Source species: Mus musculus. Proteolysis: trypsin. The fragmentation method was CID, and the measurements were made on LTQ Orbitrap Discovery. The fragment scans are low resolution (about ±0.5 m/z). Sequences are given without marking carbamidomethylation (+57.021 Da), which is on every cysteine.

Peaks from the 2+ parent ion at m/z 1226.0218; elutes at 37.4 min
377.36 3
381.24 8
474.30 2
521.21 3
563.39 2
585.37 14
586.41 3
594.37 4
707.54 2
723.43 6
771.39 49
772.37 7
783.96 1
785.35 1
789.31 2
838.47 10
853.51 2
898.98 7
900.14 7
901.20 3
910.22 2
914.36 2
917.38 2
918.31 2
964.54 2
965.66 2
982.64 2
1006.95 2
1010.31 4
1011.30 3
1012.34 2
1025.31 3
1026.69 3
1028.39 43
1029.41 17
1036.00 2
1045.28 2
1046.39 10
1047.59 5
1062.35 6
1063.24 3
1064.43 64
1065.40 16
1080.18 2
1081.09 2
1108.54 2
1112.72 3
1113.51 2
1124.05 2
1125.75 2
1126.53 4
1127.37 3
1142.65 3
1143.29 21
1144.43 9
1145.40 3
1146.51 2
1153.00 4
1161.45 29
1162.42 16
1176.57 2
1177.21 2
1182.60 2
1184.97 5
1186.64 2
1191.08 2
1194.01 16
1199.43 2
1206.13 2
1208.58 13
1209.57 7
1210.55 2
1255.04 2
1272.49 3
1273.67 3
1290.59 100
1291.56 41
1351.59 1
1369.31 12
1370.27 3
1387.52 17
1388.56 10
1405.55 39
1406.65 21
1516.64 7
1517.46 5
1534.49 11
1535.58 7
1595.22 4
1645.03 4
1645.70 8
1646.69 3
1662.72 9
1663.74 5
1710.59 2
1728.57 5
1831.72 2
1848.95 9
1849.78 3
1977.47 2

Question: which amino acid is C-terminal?
Lysine, i.e. K.

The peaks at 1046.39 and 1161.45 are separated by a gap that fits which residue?
The gap amounts to 115.06; the matching residue is aspartate (D) at residue mass 115.03.

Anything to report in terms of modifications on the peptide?
Yes, list oxidation on M4.

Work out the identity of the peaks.
381.24 y(3) +YAK, 594.37 y(5) +NV, 723.43 y(6) +E, 838.47 y(7) +D, 1064.43 y(9) +PE, 1290.59 y(11) +PE, 1405.55 y(12) +D, 1534.49 y(13) +E, 1662.72 y(14) +Q, 1848.95 y(15) +W, 1062.35 y(17) 2+ +M(ox)Q, 1046.39 b(8), 1161.45 b(9) +D, 1387.52 b(11) +PE, 1728.57 b(14) +PED, 1272.49 y(11)-H2O, 1516.64 y(13)-H2O, 1645.70 y(14)-NH3, 585.37 b(5)-H2O, 771.39 b(6)-H2O, 1028.39 b(8)-H2O, 1143.29 b(9)-H2O, 1065.40 y(9) isotope, 1162.42 b(9) isotope, 1291.56 y(11) isotope, 1388.56 b(11) isotope, 1406.65 y(12) isotope, 1517.46 y(13)-H2O isotope, 1535.58 y(13) isotope, 1646.69 y(14)-NH3 isotope, 1663.74 y(14) isotope, 1849.78 y(15) isotope

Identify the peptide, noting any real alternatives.
EPTM(ox)QWQEDPEPEDENVYAK - near certain

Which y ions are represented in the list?
y3, y5, y6, y7, y9, y11, y12, y13, y14, y15 and y17.

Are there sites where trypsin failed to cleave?
The peptide contains none.